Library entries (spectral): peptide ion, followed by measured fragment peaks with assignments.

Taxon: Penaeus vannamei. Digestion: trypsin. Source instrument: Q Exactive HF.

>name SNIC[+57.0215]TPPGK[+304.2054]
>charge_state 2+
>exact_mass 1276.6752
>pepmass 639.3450
[110.071 57]
[136.075 8]
[139.086 9]
[141.093 17]
[143.101 12]
[145.099 20]
[147.111 13]
[149.117 10]
[156.077 9]
[157.097 12]
[159.104 18]
[160.088 14]
[161.110 13]
[163.111 21]
[175.119 30]
[201.183 43]
[202.082 72] b2+
[203.184 18]
[205.190 10]
[219.193 39]
[221.194 17]
[303.199 12]
[305.209 18]
[315.166 20] b3+
[317.173 12]
[317.241 30]
[319.187 12]
[321.201 29]
[323.218 22]
[351.725 32] y4++
[362.227 9]
[386.215 17]
[451.314 21] y1+
[508.338 13] y2+
[521.424 9]
[536.427 8]
[539.436 100]
[605.392 27] y3+
[702.443 73] y4+
[803.495 9] y5+
END
Match confidence: 99%